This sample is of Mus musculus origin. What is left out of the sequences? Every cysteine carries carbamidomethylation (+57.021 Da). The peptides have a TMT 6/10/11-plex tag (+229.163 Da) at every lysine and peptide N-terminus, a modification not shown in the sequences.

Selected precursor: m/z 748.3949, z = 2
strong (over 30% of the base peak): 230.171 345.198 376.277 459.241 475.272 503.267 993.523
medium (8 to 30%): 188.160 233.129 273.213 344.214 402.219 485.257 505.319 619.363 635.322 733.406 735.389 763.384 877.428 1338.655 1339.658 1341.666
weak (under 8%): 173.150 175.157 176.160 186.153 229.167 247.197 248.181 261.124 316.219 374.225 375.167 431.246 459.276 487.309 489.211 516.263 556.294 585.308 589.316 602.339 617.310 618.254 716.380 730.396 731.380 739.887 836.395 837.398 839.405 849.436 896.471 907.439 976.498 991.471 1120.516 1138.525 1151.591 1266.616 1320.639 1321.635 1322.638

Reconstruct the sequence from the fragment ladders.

Precursor record: m/z 748.3949 | charge 2+ | neutral mass 1494.775 Da.

y series, reading in from the C-terminus, initial value water plus a proton (19.018):
y1 376.277: +357.259 = K(+229.16)
y2 505.319: +129.042 = E
y3 619.363: +114.044 = N
y4 733.406: +114.043 = N
y5 896.471: +163.065 = Y
y6 993.523: +97.052 = P
y8 1151.591: +158.068 = a mass that would fit A + S, or G + T
What remains between the final y ion and the whole peptide (MH+)? 344.19 = possibly D, after taking off the terminal +229.16

In the b series, reading runs from the N-terminus and begins at a proton (1.007):
b1 345.198: +344.191 = possibly D, after taking off the terminal +229.16
b2 402.219: +57.021 = G
b3 503.267: +101.048 = T
b5 763.384: +260.117 = a mass that would fit L/I + M(+15.99), or P + Y
b6 877.428: +114.044 = N
b7 991.471: +114.043 = N
b8 1120.516: +129.045 = E
Last b ion to MH+ minus water: 357.26 = K(+229.16)

Partial sequence: <gap 344.191>GTPYNNEK.

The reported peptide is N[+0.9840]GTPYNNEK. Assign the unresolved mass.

344.191: [+229.1629]-N[+0.9840], 344.190 by calculation
Its calculated mass is 1494.772 Da, and the precursor gives 1494.775.

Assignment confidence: high
Ion assignments:
230.171: whole tag
233.129: internal PY-CO
261.124: internal PY
345.198: b1
374.225: a2
375.167: internal PYN
376.277: y1
402.219: b2
475.272: a3
485.257: b3-H2O
487.309: y2-H2O
489.211: internal PYNN
503.267: b3
505.319: y2
602.339: y3-NH3
618.254: internal PYNNE
619.363: y3
716.380: y4-NH3
733.406: y4
735.389: a5
739.887: parent-NH3++
763.384: b5
849.436: a6
877.428: b6
896.471: y5
976.498: y6-NH3
991.471: b7
993.523: y6
1120.516: b8
1151.591: y8